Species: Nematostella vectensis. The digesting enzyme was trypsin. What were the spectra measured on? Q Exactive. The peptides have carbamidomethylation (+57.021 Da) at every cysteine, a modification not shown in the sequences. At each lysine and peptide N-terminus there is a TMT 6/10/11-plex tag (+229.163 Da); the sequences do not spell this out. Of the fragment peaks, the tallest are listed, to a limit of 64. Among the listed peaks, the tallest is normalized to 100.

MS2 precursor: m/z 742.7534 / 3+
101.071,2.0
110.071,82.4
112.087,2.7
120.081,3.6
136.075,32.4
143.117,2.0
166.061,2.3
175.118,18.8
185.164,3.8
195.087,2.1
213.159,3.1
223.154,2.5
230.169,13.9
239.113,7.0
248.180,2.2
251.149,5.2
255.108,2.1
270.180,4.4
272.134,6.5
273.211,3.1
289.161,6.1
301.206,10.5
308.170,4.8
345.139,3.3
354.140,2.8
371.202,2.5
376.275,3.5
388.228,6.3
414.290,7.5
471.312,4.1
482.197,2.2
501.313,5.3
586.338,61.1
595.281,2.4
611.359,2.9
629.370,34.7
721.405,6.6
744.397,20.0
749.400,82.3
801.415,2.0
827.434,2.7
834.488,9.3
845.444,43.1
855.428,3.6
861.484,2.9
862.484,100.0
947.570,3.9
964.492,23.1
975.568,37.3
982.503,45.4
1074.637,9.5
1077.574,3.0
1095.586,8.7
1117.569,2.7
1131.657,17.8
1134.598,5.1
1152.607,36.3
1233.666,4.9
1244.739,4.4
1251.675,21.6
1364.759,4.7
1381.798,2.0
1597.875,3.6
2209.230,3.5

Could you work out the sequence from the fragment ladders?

The 3+ precursor at m/z 742.7534 corresponds to a neutral mass of 2225.238 Da.

Stepping through the y ions from the C-terminus, beginning from water plus a proton (19.018):
y1 175.118: +156.100 = R
y2 289.161: +114.043 = N
y3 388.228: +99.067 = V
y4 501.313: +113.085 = L/I
y5 629.370: +128.057 = Q
y6 744.397: +115.027 = D
y7 845.444: +101.047 = T
y8 982.503: +137.059 = H
y9 1095.586: +113.083 = L/I
y10 1152.607: +57.021 = G
y11 1251.675: +99.068 = V
y12 1364.759: +113.084 = L/I
Remainder from the last y ion to MH+: 861.49 = a gap of unknown composition

Here is the b series, read from the N-terminus and starting from a proton (1.007):
b1 301.206: +300.199 = A with the terminal +229.16
b2 414.290: +113.084 = L/I
b3 471.312: +57.022 = G
b4 586.338: +115.026 = D
b5 749.400: +163.062 = Y
b6 862.484: +113.084 = L/I
b7 975.568: +113.084 = L/I
b8 1074.637: +99.069 = V
b9 1131.657: +57.020 = G
b10 1244.739: +113.082 = L/I
b11 1381.798: +137.059 = H
b13 1597.875: +216.077 = a mass that would fit D + T, or E + S

Result: ALGDYLIVGLHTDQIVNR, 2225.237 Da (calculated). These steps cannot tell L from I.

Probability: 99%
Ions assigned: immonium Q = 101.071, immonium H = 110.071, immonium R-NH3 = 112.087, immonium Y = 136.075, y1 = 175.118, internal IV-CO = 185.164, internal IV = 213.159, internal LH-CO = 223.154, cleaved tag = 230.169, internal HT = 239.113, internal LH = 251.149, internal IVG = 270.180, y2-NH3 = 272.134, a1 = 273.211, y2 = 289.161, b1 = 301.206, internal GLH = 308.170, internal TDQ = 345.139, internal HTD = 354.140, y3-NH3 = 371.202, y3 = 388.228, b2 = 414.290, b3 = 471.312, internal HTDQ = 482.197, y4 = 501.313, b4 = 586.338, y5 = 629.370, a5 = 721.405, y6 = 744.397, b5 = 749.400, y7-H2O = 827.434, a6 = 834.488, y7 = 845.444, b6 = 862.484, a7 = 947.570, y8-H2O = 964.492, b7 = 975.568, y8 = 982.503, b8 = 1074.637, y9-H2O = 1077.574, y9 = 1095.586, b9 = 1131.657, y10-H2O = 1134.598, y10 = 1152.607, y11-H2O = 1233.666, b10 = 1244.739, y11 = 1251.675, y12 = 1364.759, b11 = 1381.798, b13 = 1597.875